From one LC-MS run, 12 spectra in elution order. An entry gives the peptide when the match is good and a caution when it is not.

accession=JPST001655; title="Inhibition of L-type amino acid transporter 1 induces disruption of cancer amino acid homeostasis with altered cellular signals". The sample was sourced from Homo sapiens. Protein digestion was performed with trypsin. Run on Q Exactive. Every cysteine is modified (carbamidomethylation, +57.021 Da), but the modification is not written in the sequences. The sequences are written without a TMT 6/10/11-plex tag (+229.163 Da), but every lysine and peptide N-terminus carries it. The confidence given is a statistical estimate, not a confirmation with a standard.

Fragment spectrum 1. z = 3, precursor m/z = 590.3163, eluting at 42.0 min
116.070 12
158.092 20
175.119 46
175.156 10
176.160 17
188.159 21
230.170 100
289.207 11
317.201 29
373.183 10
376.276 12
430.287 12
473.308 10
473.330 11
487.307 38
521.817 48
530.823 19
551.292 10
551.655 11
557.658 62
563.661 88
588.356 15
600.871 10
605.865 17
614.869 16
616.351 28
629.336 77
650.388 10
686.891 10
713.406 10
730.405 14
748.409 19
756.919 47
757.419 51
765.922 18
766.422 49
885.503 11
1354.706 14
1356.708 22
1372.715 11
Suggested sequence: SLGEKS[Phospho]PAASGAR
Certainty: confident
Molecular formula: C66[13C]8H128N19[15N]2O26P
Bonds covered: 6 of 12
Source protein: Surfeit locus protein 6 (SURF6, O75683)
Stretches of unproven order: K5-S6, P7-A12
Ion assignments:
158.092 → y1-NH3
175.119 → y1
230.170 → tag ion
289.207 → a1
317.201 → b1
373.183 → y4-NH3
430.287 → b2
487.307 → b3
521.817 → b6-H3PO4^2+
557.658 → parent-H3PO4^3+
588.356 → a4
605.865 → b8-H3PO4^2+
616.351 → b4
629.336 → y7
713.406 → b11-H3PO4^2+

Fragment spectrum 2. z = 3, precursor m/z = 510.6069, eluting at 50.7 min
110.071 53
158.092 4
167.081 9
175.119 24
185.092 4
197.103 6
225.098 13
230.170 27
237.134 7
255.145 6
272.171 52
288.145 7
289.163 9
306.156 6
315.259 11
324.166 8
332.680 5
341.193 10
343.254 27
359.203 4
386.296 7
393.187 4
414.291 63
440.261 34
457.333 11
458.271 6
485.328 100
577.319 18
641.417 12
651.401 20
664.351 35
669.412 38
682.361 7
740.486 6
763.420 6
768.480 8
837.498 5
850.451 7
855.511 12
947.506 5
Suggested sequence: LAAPSVSHVS[Phospho]PR
Certainty: confident
Molecular formula: C61[13C]4H110N18[15N]O21P
Bonds covered: 8 of 11
Source protein: ATR-interacting protein (ATRIP, Q8WXE1)
Stretches of unproven order: P4-S5, H8-S10
Ion assignments:
110.071 → H immonium
158.092 → y1-NH3
167.081 → internal-PS-H2O
175.119 → y1
185.092 → internal-PS
197.103 → internal-SH-CO
225.098 → internal-SH
230.170 → tag ion
237.134 → internal-HV
255.145 → y2-NH3
272.171 → y2
289.163 → y5-H3PO4^2+
306.156 → internal-VSH-H2O
315.259 → a1
324.166 → internal-VSH
332.680 → y6-H3PO4^2+
341.193 → y3-H3PO4
343.254 → b1
386.296 → a2
414.291 → b2
440.261 → y4-H3PO4
457.333 → a3
485.328 → b3
577.319 → y5-H3PO4
641.417 → a5
651.401 → b5-H2O
664.351 → y6-H3PO4
669.412 → b5
740.486 → a6
763.420 → y7-H3PO4
768.480 → b6
837.498 → b7-H2O
850.451 → y8-H3PO4
855.511 → b7
947.506 → y9-H3PO4

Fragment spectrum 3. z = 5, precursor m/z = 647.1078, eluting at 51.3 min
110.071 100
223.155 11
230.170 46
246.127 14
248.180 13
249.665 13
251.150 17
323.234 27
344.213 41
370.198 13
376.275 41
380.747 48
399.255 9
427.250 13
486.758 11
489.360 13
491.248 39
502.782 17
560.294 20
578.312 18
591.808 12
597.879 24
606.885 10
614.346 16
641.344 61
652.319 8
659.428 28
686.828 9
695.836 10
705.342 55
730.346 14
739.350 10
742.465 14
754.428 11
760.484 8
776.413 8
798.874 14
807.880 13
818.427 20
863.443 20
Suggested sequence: NM[Oxidation]VDLVNTHHLHSSS[Phospho]DDEDDRLK
Certainty: leaning
Other contenders: NM[Oxidation]VDLVNTHHLHSS[Phospho]SDDEDDRLK (doubtful); NM[Oxidation]VDLVNTHHLHS[Phospho]SSDDEDDRLK (doubtful)
Positional isomers that this scan does not fully resolve.
Source protein: Serine/threonine-protein phosphatase 6 regulatory subunit 1 (PPP6R1, Q9UPN7)
Ion assignments for the first candidate:
110.071 → H immonium
223.155 → internal-HL-CO
230.170 → tag ion
251.150 → internal-HL
323.234 → y3^2+
344.213 → b1
376.275 → y1
380.747 → y4^2+
427.250 → b2-CH4SO
489.360 → y2
491.248 → b2
502.782 → y6^2+
560.294 → y7^2+
641.344 → b4-CH4SO
652.319 → y9-H3PO4^2+
695.836 → y10-H3PO4^2+
705.342 → b4
739.350 → y11-H3PO4^2+
754.428 → b5-CH4SO
760.484 → y4
807.880 → y12-H3PO4^2+
818.427 → b5
863.443 → b13-H2O^2+

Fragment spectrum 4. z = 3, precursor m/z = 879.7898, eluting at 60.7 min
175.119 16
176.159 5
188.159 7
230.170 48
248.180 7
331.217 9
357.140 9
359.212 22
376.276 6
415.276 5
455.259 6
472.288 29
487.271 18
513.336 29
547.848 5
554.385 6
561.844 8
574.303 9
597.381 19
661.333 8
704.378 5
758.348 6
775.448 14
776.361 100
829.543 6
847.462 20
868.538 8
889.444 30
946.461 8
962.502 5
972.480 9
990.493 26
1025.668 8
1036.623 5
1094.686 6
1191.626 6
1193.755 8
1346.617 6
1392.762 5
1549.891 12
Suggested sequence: EQSSDLTPSGDVS[Phospho]PVKPLSR
Certainty: confident
Molecular formula: C104[13C]8H188N27[15N]2O41P
Bonds covered: 12 of 19
Source protein: Microprocessor complex subunit DGCR8 (DGCR8, Q8WYQ5)
Stretches of unproven order: P8-D11, V12-S13, P14-V15, P17-S19
Ion assignments:
175.119 → y1
230.170 → tag ion
331.217 → a1
357.140 → internal-PSGD
359.212 → b1
415.276 → y5^2+
455.259 → y4-NH3
472.288 → y4
487.271 → b2
513.336 → y7^2+
547.848 → y8-H3PO4^2+
554.385 → internal-PVK
574.303 → b3
597.381 → y9-H3PO4^2+
661.333 → b4
758.348 → b5-H2O
775.448 → y13-H3PO4^2+
776.361 → b5
829.543 → y5
889.444 → b6
962.502 → a7
972.480 → b7-H2O
990.493 → b7
1025.668 → y7
1094.686 → y8-H3PO4
1193.755 → y9-H3PO4
1346.617 → b11
1549.891 → y13-H3PO4

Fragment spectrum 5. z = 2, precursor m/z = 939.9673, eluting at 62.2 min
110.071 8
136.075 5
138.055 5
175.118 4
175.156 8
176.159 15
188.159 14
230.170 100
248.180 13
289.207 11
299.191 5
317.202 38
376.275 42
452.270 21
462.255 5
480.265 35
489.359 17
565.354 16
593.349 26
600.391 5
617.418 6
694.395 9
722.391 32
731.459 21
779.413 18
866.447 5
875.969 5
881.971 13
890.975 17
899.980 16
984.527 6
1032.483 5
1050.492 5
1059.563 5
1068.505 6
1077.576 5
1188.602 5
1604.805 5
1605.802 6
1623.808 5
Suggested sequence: SYLEGSS[Phospho]DNQLK
Certainty: fairly confident
Other contenders: SYLEGS[Phospho]SDNQLK (doubtful)
Positional isomers that this scan does not fully resolve.
Molecular formula: C72[13C]8H130N17[15N]2O30P
Bonds covered: 10 of 11
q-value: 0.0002
Source protein: Probable ATP-dependent RNA helicase DDX20 (DDX20, Q9UHI6)
Stretches of unproven order: S7-D8
Ion assignments for the first candidate:
136.075 → Y immonium
230.170 → tag ion
289.207 → a1
317.202 → b1
376.275 → y1
452.270 → a2
462.255 → b2-H2O
480.265 → b2
489.359 → y2
565.354 → a3
593.349 → b3
600.391 → y3-NH3
617.418 → y3
694.395 → a4
722.391 → b4
731.459 → y4
779.413 → b5
866.447 → b6
890.975 → parent-H3PO4^2+
1050.492 → b8-H3PO4
1059.563 → y8-H3PO4
1188.602 → y9-H3PO4

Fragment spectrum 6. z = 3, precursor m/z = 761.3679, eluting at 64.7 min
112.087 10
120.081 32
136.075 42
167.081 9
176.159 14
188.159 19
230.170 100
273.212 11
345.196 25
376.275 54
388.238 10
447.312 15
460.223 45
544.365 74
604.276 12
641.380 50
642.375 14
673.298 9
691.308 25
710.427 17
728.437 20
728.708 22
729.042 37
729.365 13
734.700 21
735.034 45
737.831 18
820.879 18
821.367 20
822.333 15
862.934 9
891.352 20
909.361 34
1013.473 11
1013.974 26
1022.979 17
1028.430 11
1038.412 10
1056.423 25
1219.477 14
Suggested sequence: DDGSSMSFYVRPS[Phospho]PAK
Certainty: leaning
Other contenders: DDGSSMS[Phospho]FYVRPSPAK (doubtful)
Positional isomers that this scan does not fully resolve.
Source protein: Telomeric repeat-binding factor 2-interacting protein 1 (TERF2IP, Q9NYB0)
Ion assignments for the first candidate:
112.087 → R-NH3 immonium
120.081 → F immonium
136.075 → Y immonium
230.170 → tag ion
345.196 → b1
376.275 → y1
447.312 → y2
460.223 → b2
544.365 → y3
604.276 → b4
673.298 → b5-H2O
691.308 → b5
728.708 → parent-H3PO4^3+
729.042 → parent-H3PO4^3+ iso1
820.879 → b13-H3PO4^2+

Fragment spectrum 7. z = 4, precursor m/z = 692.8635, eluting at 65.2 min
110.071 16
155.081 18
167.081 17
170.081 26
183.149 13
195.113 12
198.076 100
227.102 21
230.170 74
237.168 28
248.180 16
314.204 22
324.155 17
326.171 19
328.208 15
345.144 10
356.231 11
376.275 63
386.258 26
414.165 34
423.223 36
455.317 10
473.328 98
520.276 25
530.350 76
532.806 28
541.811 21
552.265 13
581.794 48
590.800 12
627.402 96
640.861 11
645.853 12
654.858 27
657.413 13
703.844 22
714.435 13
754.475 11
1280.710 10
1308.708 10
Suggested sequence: RLSS[Phospho]VSGPSPEPPPLDESPGPK
Certainty: tentative
Other contenders: RLS[Phospho]SVSGPSPEPPPLDESPGPK (doubtful); RLSSVSGPS[Phospho]PEPPPLDESPGPK (doubtful)
Positional isomers that this scan does not fully resolve.
Source protein: Caskin-2 (CASKIN2, Q8WXE0)
Ion assignments for the first candidate:
155.081 → internal-GP
195.113 → internal-PP
227.102 → internal-PE
230.170 → tag ion
237.168 → y2^2+
314.204 → y4^2+
324.155 → internal-PEP
326.171 → internal-PLD
328.208 → b4-H3PO4^2+
376.275 → y1
423.223 → internal-PPLD
455.317 → y2-H2O
473.328 → y2
520.276 → internal-PPPLD
530.350 → y3
541.811 → b9-H3PO4^2+
552.265 → internal-PPLDE
581.794 → b9-H2O^2+
590.800 → b9^2+
627.402 → y4
654.858 → b11-H3PO4^2+
703.844 → b11^2+
714.435 → y5
754.475 → b5-H3PO4
1308.708 → b11-H3PO4

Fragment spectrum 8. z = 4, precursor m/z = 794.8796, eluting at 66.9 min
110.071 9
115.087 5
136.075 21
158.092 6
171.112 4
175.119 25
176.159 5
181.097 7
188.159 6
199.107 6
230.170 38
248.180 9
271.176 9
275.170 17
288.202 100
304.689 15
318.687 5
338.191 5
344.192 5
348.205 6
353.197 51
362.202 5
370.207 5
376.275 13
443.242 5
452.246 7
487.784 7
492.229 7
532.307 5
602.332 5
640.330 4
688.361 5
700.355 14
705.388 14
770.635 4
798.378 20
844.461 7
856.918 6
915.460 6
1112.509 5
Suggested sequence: YRSS[Phospho]PTVYNSPTDKEDYMTDLR
Certainty: fairly confident
Molecular formula: C129[13C]8H213N32[15N]2O48PS
Bonds covered: 7 of 21
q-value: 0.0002
Source protein: Transmembrane protein 209 (TMEM209, Q96SK2)
Stretches of unproven order: Y1-R2, S4-S10, P11-D13, K14-D16, Y17-D20
Ion assignments:
136.075 → Y immonium
158.092 → y1-NH3
171.112 → internal-PT-CO
175.119 → y1
181.097 → internal-PT-H2O
199.107 → internal-PT
230.170 → tag ion
271.176 → y2-NH3
275.170 → b2^2+
288.202 → y2
318.687 → b3^2+
353.197 → b4-H3PO4^2+
452.246 → b6-H3PO4^2+
492.229 → b6-H2O^2+
532.307 → b2-NH3
602.332 → internal-DKE
640.330 → b9-H3PO4^2+
700.355 → y9^2+
705.388 → b4-H3PO4
798.378 → y6
856.918 → y12^2+
915.460 → internal-PTDKED

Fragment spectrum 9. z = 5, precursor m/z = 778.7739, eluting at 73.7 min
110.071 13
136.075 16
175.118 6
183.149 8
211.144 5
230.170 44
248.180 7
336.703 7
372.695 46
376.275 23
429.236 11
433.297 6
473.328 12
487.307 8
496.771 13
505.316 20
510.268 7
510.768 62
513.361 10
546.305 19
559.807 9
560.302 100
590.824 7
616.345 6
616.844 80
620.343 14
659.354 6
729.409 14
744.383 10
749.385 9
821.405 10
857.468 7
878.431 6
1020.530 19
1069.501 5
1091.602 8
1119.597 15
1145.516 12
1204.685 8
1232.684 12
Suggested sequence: RENDLYVLPPLQEEEKHS[Phospho]S[Phospho]EEEDEK
Certainty: fairly confident
Molecular formula: C153[13C]12H262N37[15N]3O63P2
Bonds covered: 10 of 24
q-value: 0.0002
Source protein: DNA excision repair protein ERCC-5 (ERCC5, P28715)
Stretches of unproven order: R1-D4, P9-E20
Ion assignments:
110.071 → H immonium
136.075 → Y immonium
183.149 → internal-LP-CO
211.144 → internal-LP
230.170 → tag ion
372.695 → b4^2+
376.275 → y1
429.236 → b5^2+
487.307 → y2-H2O
505.316 → y2
510.768 → b6^2+
560.302 → b7^2+
616.345 → internal-EEK
616.844 → b8^2+
620.343 → y3
744.383 → b4
749.385 → y4
857.468 → b5
878.431 → y5
1020.530 → b6
1091.602 → a7
1119.597 → b7
1204.685 → a8
1232.684 → b8

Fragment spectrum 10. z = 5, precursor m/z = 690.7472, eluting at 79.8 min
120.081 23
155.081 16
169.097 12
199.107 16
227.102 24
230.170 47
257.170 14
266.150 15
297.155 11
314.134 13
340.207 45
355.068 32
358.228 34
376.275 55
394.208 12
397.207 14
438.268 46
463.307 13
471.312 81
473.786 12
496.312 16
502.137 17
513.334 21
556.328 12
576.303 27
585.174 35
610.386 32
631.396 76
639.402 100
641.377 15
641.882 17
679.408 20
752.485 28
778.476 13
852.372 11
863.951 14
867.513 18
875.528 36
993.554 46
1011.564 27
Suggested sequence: QLPALDGSLMGPESPPAQEEEAPVS[Phospho]PHK
Certainty: confident
Molecular formula: C142[13C]8H240N35[15N]2O51PS
Bonds covered: 9 of 27
Source protein: Protein KRI1 homolog (KRI1, Q8N9T8)
Stretches of unproven order: P3-A4, G7-S8, L9-S25
Ion assignments:
155.081 → internal-GP
169.097 → internal-PA
199.107 → internal-PE-CO
227.102 → internal-PE
230.170 → tag ion
257.170 → y2^2+
266.150 → internal-PPA
297.155 → internal-PAQ
314.134 → internal-PES
340.207 → y4-H3PO4^2+
358.228 → b1
376.275 → y1
394.208 → internal-PPAQ
397.207 → internal-PALD
438.268 → y6-H3PO4^2+
471.312 → b2
473.786 → y7-H3PO4^2+
496.312 → y2-NH3
513.334 → y2
610.386 → y3
639.402 → b4
679.408 → y4-H3PO4
752.485 → b5
778.476 → y5-H3PO4
863.951 → y14-H3PO4^2+
867.513 → b6
875.528 → y6-H3PO4
993.554 → b8-H2O
1011.564 → b8

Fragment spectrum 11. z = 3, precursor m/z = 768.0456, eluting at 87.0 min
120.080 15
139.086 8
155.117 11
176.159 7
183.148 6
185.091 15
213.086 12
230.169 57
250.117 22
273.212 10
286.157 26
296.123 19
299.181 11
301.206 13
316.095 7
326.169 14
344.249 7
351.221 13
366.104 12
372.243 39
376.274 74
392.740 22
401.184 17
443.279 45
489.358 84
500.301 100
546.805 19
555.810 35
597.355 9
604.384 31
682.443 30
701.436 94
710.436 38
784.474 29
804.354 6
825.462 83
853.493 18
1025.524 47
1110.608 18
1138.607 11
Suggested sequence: AAAGPLDMS[Phospho]LPST[Phospho]PDIK
Certainty: leaning
Other contenders: AAAGPLDMSLPS[Phospho]T[Phospho]PDIK (doubtful)
Positional isomers that this scan does not fully resolve.
Source protein: Cyclic AMP-dependent transcription factor ATF-7 (ATF7, P17544)
Ion assignments for the first candidate:
185.091 → internal-PS
213.086 → internal-PD
230.169 → tag ion
273.212 → a1
301.206 → b1
326.169 → internal-PLD
344.249 → a2
351.221 → y4^2+
366.104 → internal-PST[Phospho]
372.243 → b2
376.274 → y1
392.740 → y5-H3PO4^2+
443.279 → b3
489.358 → y2
500.301 → b4
597.355 → b5
604.384 → y3
682.443 → a6
701.436 → y4
710.436 → b6
784.474 → y5-H3PO4
825.462 → b7
1025.524 → b9-H3PO4
1138.607 → b10-H3PO4

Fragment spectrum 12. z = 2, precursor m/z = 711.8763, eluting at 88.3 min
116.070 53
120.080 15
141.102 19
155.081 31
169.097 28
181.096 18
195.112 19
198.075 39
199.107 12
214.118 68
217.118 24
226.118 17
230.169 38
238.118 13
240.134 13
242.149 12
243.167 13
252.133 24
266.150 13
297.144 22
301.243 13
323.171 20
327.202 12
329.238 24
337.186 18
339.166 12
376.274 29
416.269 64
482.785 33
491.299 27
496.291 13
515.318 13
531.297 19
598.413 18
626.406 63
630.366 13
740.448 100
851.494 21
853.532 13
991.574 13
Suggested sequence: VSPLNLSS[Phospho]VTP
Certainty: tentative
Other contenders: VSPLNLS[Phospho]SVTP (doubtful); VSPLNLSSVT[Phospho]P (doubtful)
Positional isomers that this scan does not fully resolve.
Source protein: Cell division cycle protein 23 homolog (CDC23, Q9UJX2)
Ion assignments for the first candidate:
116.070 → y1
199.107 → y2-H2O
217.118 → y2
230.169 → tag ion
301.243 → a1
329.238 → b1
416.269 → b2
598.413 → a4
626.406 → b4
740.448 → b5
853.532 → b6